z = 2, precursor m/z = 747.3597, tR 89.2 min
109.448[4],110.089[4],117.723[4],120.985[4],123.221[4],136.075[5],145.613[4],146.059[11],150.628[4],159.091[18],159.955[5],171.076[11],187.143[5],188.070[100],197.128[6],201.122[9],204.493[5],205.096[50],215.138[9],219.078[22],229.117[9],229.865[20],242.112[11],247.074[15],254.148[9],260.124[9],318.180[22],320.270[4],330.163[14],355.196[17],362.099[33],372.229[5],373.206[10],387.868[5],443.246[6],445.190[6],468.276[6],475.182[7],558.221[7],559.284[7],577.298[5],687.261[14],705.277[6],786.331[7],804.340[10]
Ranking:
1. DMDLTEVITGTLW: 99%
Mods: none; Precursor mass error: -4.7 ppm; Backbone bonds with an ion: 8 of 12; Species: Homo sapiens; Measured neutral mass: 1492.705 Da
What each peak is:
- y1, 205.10
- y2, 318.18
- y5, 577.30
- b2, 247.07
- b3, 362.10
- b4, 475.18
- b6, 705.28
- b7, 804.34
- y5-18, 559.28
- b5-18, 558.22
- b6-18, 687.26
- b7-18, 786.33
- a2, 219.08
- LT-28 internal, 187.14
- LT-18 internal, 197.13
- DL-28 internal, 201.12
- LT internal, 215.14
- DL internal, 229.12
- TGT-18 internal, 242.11
- TGT internal, 260.12
- DLT internal, 330.16
- ITGT internal, 373.21
- LTEV internal, 443.25
- immonium W, 159.09

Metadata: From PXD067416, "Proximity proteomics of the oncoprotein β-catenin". The biological material was derived from Homo sapiens. Recorded for this sample: strain: HEK293T; material: cells, streptavidin pull-down of biotinylated proteins; treatment: biotin; dose: 500 µM biotin; time: 3 h biotin labelling; medium: DMEM with 10% fetal bovine serum. Proteins were proteolysed with trypsin. The fragmentation method was HCD, and the measurements were made on LTQ Orbitrap Velos.